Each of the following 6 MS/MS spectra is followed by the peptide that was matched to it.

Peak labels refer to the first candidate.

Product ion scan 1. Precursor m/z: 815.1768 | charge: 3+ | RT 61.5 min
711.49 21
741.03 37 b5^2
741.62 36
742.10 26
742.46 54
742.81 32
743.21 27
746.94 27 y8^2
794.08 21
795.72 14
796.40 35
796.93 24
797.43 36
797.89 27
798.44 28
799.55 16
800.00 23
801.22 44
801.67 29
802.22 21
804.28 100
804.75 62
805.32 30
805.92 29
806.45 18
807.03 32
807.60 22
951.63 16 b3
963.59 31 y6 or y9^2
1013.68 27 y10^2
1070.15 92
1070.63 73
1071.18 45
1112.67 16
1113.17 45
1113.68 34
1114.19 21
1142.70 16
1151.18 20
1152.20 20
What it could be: {"[+304.2054]-LTK[+304.2054]PK[+304.2054]PQAESK[+304.2054]": "90%"}
Elemental formula: C82[13C]28H191N27[15N]4O29
Residues the ladder does not order: T2-K3, P4-K5, P6-K11

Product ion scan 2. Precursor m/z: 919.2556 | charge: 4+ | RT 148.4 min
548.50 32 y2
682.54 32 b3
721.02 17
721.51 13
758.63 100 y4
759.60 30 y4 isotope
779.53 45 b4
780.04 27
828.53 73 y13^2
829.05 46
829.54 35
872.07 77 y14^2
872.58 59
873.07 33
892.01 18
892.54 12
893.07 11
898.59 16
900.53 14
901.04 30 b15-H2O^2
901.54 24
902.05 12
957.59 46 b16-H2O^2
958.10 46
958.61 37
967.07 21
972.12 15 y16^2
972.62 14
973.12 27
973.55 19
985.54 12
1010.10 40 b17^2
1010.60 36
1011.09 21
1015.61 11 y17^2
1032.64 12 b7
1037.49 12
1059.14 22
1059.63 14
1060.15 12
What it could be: {"[+304.2054]-YTLPPGVDPTLVSSSLSPEGTLTVEAPLPK[+304.2054]": "90%"}
Elemental formula: C153[13C]14H273N37[15N]2O52
Residues the ladder does not order: Y1-L3, P5-V7, D8-S13, S15-L16, P18-A26, P27-L28, P29-K30

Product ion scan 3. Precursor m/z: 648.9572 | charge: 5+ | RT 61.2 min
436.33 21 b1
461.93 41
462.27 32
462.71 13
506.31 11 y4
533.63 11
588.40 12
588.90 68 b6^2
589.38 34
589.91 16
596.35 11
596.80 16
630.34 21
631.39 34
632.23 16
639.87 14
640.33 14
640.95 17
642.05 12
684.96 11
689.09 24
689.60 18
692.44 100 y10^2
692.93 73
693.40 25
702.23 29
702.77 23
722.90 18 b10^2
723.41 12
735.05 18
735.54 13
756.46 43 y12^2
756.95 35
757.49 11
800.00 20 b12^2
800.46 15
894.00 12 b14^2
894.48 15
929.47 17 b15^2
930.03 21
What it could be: {"[+304.2054]-MPGGPK[+304.2054]PGGGPGMGAPGGHPK[+304.2054]PPHR": "90%"}
Elemental formula: C122[13C]21H230N43[15N]3O35S2
Residues the ladder does not order: P2-K6, P7-G10, P11-G12, P16-K21, P22-R25

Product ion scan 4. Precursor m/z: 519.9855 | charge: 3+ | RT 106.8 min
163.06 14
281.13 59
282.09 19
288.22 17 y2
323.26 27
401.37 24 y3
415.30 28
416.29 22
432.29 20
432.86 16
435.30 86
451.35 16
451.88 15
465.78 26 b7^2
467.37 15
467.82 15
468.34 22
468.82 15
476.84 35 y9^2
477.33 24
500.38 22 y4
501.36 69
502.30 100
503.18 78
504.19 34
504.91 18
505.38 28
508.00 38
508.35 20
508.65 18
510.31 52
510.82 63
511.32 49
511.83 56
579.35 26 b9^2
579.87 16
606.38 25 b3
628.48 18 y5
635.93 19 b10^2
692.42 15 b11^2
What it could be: {"[+304.2054]-LSTPAGVQVILR": "90%"}
Elemental formula: C63[13C]7H124N19[15N]O19
Residues the ladder does not order: L1-T3, P4-V7

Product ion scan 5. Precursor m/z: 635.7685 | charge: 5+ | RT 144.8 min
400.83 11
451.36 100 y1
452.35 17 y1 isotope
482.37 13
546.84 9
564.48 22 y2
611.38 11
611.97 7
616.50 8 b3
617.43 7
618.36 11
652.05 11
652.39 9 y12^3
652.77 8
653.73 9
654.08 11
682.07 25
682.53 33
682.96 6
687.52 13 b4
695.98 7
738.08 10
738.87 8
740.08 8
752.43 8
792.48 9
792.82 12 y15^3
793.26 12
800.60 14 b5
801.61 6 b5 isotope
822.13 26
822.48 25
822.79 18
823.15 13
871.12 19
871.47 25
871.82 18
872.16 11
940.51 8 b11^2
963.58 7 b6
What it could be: {"[+304.2054]-VLVALYEEPEK[+304.2054]PTSALDFLK[+304.2054]": "90%"}
Elemental formula: C127[13C]21H240N31[15N]3O41
Residues the ladder does not order: V1-V3, P9-K11, P12-F18

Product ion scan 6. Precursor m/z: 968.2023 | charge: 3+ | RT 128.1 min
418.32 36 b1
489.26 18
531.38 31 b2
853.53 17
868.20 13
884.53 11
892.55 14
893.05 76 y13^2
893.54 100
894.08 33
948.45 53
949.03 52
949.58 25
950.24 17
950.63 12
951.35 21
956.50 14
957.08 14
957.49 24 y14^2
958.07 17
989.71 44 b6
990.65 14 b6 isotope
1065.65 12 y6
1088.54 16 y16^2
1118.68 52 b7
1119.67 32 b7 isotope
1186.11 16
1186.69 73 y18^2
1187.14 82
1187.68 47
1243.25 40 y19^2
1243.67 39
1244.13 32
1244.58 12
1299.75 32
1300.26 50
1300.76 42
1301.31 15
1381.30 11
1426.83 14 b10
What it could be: {"[+304.2054]-ILPVFDEPPNPTNVEESLK[+304.2054]R": "90%"}
Elemental formula: C117[13C]14H212N32[15N]2O39
Residues the ladder does not order: P3-V4, F5-D6, P8-N10, P11-V14, E15-R20

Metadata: The sample was obtained from Rattus norvegicus. Recorded for this sample: strain: Sprague Dawley; material: primary neonatal cardiomyocytes; treatment: anti-Flag immunoprecipitation; medium: DMEM/F12 with 10% fetal bovine serum; mixed conditions: 3 Flag-MEF2A transfected and 3 non-transfected control IPs. The digest was prepared with trypsin. Acquisition: CID on Orbitrap Fusion. Fragment m/z values are accurate only to about 0.5.